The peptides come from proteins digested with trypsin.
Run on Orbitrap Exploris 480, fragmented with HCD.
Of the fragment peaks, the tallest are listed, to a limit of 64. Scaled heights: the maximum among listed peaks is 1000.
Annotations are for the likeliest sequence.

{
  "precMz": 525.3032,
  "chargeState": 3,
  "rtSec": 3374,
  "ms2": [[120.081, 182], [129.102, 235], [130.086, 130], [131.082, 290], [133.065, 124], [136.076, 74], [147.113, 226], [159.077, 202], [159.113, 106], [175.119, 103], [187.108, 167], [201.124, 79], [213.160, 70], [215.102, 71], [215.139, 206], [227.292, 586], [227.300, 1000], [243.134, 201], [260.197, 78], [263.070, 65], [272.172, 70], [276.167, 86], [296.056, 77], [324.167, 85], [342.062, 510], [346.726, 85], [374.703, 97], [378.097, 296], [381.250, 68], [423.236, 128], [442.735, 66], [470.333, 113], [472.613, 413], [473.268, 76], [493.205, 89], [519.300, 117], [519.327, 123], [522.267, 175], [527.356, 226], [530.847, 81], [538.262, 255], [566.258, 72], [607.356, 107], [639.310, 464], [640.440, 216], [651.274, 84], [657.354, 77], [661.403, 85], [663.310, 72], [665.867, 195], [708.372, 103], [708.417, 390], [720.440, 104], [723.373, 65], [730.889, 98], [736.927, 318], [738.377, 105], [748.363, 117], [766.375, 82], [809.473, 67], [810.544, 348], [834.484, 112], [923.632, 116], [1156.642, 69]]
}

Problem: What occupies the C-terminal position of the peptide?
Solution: It is lysine (K).

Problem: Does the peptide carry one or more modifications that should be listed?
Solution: No reportable modification.

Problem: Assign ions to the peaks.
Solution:
147.113  y1
260.197  y2
470.333  y4
527.356  y5
640.440  y6
810.544  y8
923.632  y9
530.847  y10²⁺
708.417  y13²⁺
472.613  y13³⁺
736.927  y14²⁺
159.077  b2
651.274  b6
129.102  y1-H2O
130.086  y1-NH3
131.082  a2
519.300  prec-H2O³⁺
381.250  internal ILGP
493.205  internal PEEH
663.310  internal PEEHLG

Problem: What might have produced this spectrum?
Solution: TGPEEHLGILGPLIK (prob. 99%)
Another precursor seems to contribute: VSHLLGINVTDFTR, charge 3, m/z 524.62; its peaks: y1 175.119, b2 187.108, y2 276.167, b3 324.167, y3 423.236, y4 538.262, b6 607.356, y5 639.310, b7 720.440, y6 738.377, b8 834.484